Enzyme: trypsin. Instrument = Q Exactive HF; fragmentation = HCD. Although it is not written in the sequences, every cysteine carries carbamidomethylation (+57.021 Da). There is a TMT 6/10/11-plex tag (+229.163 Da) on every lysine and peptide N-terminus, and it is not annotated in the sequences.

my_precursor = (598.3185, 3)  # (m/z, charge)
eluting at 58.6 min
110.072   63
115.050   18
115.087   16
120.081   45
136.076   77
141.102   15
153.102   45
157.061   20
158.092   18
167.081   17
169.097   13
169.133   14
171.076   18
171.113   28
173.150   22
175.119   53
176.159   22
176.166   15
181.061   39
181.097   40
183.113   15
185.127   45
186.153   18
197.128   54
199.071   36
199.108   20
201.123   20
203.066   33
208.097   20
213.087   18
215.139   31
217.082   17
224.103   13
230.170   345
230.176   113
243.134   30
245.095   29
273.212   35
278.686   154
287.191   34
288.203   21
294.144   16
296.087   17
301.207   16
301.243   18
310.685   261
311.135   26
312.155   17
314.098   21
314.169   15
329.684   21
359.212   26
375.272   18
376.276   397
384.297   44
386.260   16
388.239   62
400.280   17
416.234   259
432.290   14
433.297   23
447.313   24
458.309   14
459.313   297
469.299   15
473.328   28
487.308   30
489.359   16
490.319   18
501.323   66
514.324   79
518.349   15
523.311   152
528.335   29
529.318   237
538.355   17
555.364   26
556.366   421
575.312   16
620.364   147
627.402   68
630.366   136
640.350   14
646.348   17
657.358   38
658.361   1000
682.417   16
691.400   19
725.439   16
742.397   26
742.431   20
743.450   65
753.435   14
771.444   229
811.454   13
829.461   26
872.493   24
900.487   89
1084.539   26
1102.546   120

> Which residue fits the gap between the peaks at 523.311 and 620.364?
Observed difference: 97.053. Matching residue: proline (P). Residue mass: 97.053.

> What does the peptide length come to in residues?
The peptide is 12 residues long.

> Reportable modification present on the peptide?
Yes: oxidation on M11.

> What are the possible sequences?
GEIEIESDAPM(+15.99)K [secure]

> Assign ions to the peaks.
b4 658.36 | y3-CH4SO 556.37 | y1 376.28 | whole tag 230.17 | y2-CH4SO 459.31 | y3++ 310.69 | b2 416.23 | b3 529.32 | b5 771.44 | y3-CH4SO++ 278.69 | y2 523.31 | y3 620.36 | a4 630.37 | b8 1102.55 | b6 900.49 | y4-CH4SO 627.40 | a3 501.32 | a5 743.45 | a2 388.24 | int ES-H2O 199.07 | b1 287.19 | int SD 203.07 | int EI-CO 215.14 | int EI 243.13 | int PM(+15.99) 245.10 | b8-H2O 1084.54 | y6-CH4SO 829.46 | a6 872.49 | y5-CH4SO 742.43 | y4 691.40 | int ES 217.08 | int AP-CO 141.10 | b5-H2O 753.44 | b4-H2O 640.35 | int AP 169.10